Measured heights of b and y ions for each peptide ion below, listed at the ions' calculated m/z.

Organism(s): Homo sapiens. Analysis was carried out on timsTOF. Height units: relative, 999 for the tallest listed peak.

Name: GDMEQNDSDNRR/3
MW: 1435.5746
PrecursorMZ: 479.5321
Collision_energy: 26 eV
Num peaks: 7
304.096 315 b3+
324.165 553 y5++
438.700 255 y7++
445.263 247 y3+
502.729 608 y8++
567.250 999 y9++
632.770 519 y10++

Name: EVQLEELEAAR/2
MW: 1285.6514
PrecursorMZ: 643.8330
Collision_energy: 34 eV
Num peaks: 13
317.193 291 y3+
357.177 337 b3+
446.236 314 y4+
470.261 112 b4+
559.320 367 y5+
599.304 149 b5+
688.362 334 y6+
728.346 215 b6+
817.405 999 y7+
930.489 500 y8+
970.473 278 b8+
1041.510 89 b9+
1058.548 179 y9+

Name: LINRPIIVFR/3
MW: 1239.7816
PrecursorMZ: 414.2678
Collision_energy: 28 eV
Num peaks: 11
322.187 290 y2+
421.256 447 y3+
497.319 310 b4+
507.814 999 y8++
534.340 310 y4+
564.356 657 y9++
594.372 673 b5+
647.424 346 y5+
707.456 362 b6+
744.477 886 y6+
820.540 197 b7+

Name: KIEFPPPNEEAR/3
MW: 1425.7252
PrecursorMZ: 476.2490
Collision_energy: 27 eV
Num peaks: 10
246.156 675 y2+
308.179 999 b5++
504.241 745 y4+
518.297 596 b4+
615.350 526 b5+
618.284 324 y5+
649.822 964 y11++
715.337 526 y6+
812.390 596 y7+
923.499 333 b8+

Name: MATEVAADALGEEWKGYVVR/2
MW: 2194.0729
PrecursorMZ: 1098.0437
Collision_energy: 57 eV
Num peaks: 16
304.133 725 b3+
433.175 705 b4+
532.244 901 b5+
593.341 529 y5+
603.281 999 b6+
674.318 519 b7+
721.436 578 y6+
789.345 108 b8+
860.382 568 b9+
907.515 529 y7+
1036.557 490 y8+
1222.621 88 y10+
1335.706 215 y11+
1406.743 372 y12+
1521.770 274 y13+
1592.807 715 y14+

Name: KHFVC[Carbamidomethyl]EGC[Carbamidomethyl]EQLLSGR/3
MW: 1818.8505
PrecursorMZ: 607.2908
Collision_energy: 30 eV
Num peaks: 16
175.119 437 y1+
413.230 814 b3+
432.257 999 y4+
481.740 681 y8++
509.715 718 b8++
545.341 910 y5+
574.237 385 b9++
638.266 696 b10++
672.329 540 b5+
673.399 451 y6+
801.371 348 b6+
802.442 570 y7+
858.393 437 b7+
1018.423 400 b8+
1019.494 444 y9+
1147.466 414 b9+

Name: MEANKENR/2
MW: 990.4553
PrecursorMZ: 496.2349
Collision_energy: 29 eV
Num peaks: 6
289.162 955 y2+
418.204 733 y3+
546.299 211 y4+
660.342 977 y5+
731.379 999 y6+
860.422 655 y7+

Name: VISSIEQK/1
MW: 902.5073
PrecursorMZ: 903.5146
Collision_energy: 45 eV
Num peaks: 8
387.224 999 b4+
404.214 965 y3+
500.308 528 b5+
517.298 471 y4+
604.330 528 y5+
629.350 550 b6+
691.362 685 y6+
757.409 370 b7+

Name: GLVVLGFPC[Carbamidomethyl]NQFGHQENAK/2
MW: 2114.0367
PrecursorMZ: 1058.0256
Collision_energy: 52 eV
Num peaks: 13
270.181 999 b3+
369.250 849 b4+
482.334 462 b5+
539.355 623 b6+
686.424 687 b7+
726.353 505 y6+
783.374 913 y7+
930.443 376 y8+
943.507 269 b9+
1058.501 709 y9+
1389.698 935 b13+
1429.628 204 y12+
1633.718 526 y14+